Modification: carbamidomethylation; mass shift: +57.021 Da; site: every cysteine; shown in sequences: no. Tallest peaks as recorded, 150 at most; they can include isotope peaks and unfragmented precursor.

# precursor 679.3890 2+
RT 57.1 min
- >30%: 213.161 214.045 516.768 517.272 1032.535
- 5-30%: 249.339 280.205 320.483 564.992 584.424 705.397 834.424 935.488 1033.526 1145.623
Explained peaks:
mz,ion
705.40,y6
834.42,y7
935.49,y8
1032.54,y9
516.77,y9^2
1145.62,y10
213.16,b2
517.27,y9^2 isotope
Suggested sequence: IVLPTEK[Lactyl]TTGAR (doubtful, 35%)

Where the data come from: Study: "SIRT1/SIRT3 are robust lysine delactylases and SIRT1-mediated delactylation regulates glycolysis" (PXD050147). The sample comes from Homo sapiens. Recorded for this sample: strain: HepG2; material: cells; health: hepatoblastoma; genotype: wild type; extract: lysine lactylation peptide enrichment (pan anti-Kla). The peptides result from digestion with trypsin. How were the spectra acquired? On Q Exactive HF, using HCD.